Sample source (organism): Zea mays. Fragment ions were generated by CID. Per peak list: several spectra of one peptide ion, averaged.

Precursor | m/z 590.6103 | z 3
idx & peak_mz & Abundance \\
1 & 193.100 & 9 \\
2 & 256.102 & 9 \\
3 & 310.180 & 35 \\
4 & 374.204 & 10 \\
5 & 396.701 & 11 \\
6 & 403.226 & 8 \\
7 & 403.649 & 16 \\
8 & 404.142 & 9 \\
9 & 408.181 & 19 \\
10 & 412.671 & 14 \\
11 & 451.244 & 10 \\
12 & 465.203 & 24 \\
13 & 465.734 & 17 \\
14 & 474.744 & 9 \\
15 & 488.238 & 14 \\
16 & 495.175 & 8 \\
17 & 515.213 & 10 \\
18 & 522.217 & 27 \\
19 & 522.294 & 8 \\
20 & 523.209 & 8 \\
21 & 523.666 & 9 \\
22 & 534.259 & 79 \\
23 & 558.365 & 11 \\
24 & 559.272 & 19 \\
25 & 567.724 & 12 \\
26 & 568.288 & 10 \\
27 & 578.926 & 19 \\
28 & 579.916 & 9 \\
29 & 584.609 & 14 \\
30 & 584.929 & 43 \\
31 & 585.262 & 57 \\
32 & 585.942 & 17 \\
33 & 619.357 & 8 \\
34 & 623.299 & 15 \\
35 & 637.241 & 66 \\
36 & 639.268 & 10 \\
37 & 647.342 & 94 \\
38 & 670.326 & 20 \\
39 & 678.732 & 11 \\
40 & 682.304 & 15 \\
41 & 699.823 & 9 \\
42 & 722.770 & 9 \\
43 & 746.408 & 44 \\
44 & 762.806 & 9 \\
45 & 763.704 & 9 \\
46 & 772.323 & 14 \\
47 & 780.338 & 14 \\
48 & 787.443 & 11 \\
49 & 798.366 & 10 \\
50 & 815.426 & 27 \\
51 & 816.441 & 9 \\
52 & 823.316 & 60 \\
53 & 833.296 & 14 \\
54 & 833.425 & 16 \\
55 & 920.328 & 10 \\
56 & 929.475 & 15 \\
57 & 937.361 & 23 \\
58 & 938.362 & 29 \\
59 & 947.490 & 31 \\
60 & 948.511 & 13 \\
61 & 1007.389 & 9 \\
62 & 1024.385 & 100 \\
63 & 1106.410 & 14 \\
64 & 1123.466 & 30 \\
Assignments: 522.22 = y4, 637.24 = y5 +D, 823.32 = y6 +W, 937.36 = y7 +N, 1024.39 = y8 +S, 1123.47 = y9 +V, 780.34 = y13^2, 534.26 = b5, 647.34 = b6 +I, 746.41 = b7 +V, 833.43 = b8 +S, 947.49 = b9 +N, 682.30 = b12^2 +WDD, 403.65 = y6-NH3^2, 920.33 = y7-NH3, 1106.41 = y9-NH3, 815.43 = b8-H2O, 929.48 = b9-H2O, 465.73 = b9-NH3^2, 619.36 = a6, 584.61 = precursor-H2O^3, 584.93 = precursor-NH3^3, 585.26 = precursor-NH3^3+i, 816.44 = b8-H2O+i
Rank 1: PIEHGIVSNWDDMEK
Match confidence: 0.99
Modifications: none
Formula: C77H116N20O26S
Calculated monoisotopic mass: 1768.8090 Da
Share of listed intensity explained: 62%
Stretches of unproven order: P1-I2, E3-G5, M13-K15